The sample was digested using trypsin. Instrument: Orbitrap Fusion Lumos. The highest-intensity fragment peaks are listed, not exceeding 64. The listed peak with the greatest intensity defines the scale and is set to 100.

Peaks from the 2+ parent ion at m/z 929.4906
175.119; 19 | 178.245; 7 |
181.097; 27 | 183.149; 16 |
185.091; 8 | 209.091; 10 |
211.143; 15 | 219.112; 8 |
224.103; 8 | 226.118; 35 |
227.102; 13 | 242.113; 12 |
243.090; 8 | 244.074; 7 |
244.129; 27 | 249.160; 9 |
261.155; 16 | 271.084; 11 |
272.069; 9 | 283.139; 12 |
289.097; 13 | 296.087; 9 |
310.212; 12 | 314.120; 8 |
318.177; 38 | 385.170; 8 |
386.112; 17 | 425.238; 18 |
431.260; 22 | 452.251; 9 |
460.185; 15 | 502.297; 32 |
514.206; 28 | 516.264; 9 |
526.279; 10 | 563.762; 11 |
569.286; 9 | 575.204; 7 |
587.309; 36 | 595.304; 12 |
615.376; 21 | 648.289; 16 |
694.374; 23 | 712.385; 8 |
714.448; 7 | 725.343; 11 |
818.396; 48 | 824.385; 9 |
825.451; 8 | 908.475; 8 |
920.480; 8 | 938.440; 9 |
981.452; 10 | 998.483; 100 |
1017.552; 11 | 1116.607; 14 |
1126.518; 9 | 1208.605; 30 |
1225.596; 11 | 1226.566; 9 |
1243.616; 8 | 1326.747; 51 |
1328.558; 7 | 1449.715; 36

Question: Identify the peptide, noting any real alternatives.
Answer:
1) QC(+57.02)DKPIVDTSVIALGNK (99%)

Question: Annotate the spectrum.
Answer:
261.155  y2
318.177  y3
431.260  y4
502.297  y5
615.376  y6
714.448  y7
1017.552  y10
1326.747  y13
289.097  b2
244.129  y2-NH3
271.084  b2-H2O
272.069  b2-NH3
386.112  b3-H2O
514.206  b4-H2O
824.385  b7-NH3
938.440  b8-H2O
1126.518  b10-H2O
563.762  b10-H2O^2+
1225.596  b11-H2O
1226.566  b11-NH3
920.480  precursor-H2O^2+
310.212  internal PIV
425.238  internal PIVD

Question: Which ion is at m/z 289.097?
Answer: Assignment for m/z 289.097: b2, i.e. the first 2 residues (QC), charge 1+.

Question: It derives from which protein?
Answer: LIM zinc-binding domain-containing protein (g.16566, A0A1B6FL25, Cuerna arida), residues 136 to 152.

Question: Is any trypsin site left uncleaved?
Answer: No.